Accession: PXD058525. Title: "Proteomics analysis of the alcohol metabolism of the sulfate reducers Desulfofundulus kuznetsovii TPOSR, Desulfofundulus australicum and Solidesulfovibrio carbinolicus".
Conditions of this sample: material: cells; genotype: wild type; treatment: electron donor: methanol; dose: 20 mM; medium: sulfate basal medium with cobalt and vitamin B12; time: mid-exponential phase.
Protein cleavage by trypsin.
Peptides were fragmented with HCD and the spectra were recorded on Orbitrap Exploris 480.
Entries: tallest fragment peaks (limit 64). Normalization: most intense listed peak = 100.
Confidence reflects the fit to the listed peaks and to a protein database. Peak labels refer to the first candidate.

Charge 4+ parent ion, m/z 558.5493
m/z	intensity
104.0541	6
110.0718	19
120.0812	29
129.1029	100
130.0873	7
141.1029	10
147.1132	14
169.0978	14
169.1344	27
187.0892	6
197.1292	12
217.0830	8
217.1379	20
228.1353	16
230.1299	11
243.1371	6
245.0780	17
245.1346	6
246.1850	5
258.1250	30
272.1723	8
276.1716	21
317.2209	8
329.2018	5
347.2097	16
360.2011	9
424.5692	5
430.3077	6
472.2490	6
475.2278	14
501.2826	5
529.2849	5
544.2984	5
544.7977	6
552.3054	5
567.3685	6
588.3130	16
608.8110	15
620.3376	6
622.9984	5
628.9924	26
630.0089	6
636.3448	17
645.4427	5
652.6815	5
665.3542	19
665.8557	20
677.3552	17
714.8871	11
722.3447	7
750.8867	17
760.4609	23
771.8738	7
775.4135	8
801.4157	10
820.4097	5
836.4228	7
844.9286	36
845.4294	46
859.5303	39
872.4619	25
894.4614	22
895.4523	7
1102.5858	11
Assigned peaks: 110.0718 -> immonium H, 120.0812 -> immonium F, 129.1029 -> y1-H2O, 130.0873 -> y1-NH3, 147.1132 -> y1, 246.1850 -> y2, 272.1723 -> b5++, 276.1716 -> b2, 317.2209 -> y3, 329.2018 -> b3-H2O, 347.2097 -> b3, 430.3077 -> y4, 567.3685 -> y5, 620.3376 -> y11++, 628.9924 -> y18+++, 652.6815 -> y19+++, 677.3552 -> y13++, 750.8867 -> y14++, 801.4157 -> y15++, 836.4228 -> y16-NH3++, 844.9286 -> y16++, 845.4294 -> y16++ 13C, 894.4614 -> y17++, 1102.5858 -> y10
What it could be:
- FKAPVSTFGGHGYDSLHLAVK - 0.99
Modified residues: none
Formula: C104H155N27O28
Theoretical neutral mass: 2230.1535 Da
Mass error: +6.5 ppm
Share of listed intensity explained: 48%
Bond coverage: 14 of 20
Neutral mass: 2230.168 Da